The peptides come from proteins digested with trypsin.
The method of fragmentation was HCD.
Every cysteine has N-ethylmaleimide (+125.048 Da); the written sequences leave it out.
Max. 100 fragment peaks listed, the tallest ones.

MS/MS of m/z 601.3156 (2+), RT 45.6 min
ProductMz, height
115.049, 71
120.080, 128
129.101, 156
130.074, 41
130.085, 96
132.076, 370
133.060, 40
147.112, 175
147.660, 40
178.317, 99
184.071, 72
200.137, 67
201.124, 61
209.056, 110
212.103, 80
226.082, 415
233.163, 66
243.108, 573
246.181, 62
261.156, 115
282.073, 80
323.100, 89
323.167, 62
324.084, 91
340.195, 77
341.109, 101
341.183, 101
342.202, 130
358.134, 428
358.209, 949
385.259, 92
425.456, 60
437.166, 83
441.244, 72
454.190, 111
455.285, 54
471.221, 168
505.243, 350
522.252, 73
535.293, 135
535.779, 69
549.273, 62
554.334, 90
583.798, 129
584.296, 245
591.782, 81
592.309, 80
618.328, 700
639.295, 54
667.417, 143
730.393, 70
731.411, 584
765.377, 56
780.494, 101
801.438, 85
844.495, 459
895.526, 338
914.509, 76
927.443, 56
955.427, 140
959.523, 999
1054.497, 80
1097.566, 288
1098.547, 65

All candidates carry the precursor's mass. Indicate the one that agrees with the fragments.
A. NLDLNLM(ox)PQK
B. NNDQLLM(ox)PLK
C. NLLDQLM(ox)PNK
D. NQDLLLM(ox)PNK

Answer: D
The b and y ions that match come to 2 for A, 1 for B, 6 for C and 12 for D.

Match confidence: 99%
Interpreted peaks: 129.101 (y1-H2O); 130.085 (y1-NH3); 147.112 (y1); 212.103 (internal-PN); 226.082 (b2-NH3); 243.108 (b2); 261.156 (y2); 340.195 (y3-H2O); 341.109 (b3-NH3); 341.183 (y3-NH3); 342.202 (internal-DLL); 358.134 (b3); 358.209 (y3); 441.244 (y4-CH4SO); 454.190 (b4-NH3); 455.285 (internal-DLLL); 471.221 (b4); 505.243 (y4); 535.293 (y9-H2O^2); 535.779 (y9-NH3^2); 584.296 (b5); 592.309 (p-H2O^2); 618.328 (y5); 667.417 (y6-CH4SO); 731.411 (y6); 780.494 (y7-CH4SO); 844.495 (y7); 895.526 (y8-CH4SO); 959.523 (y8)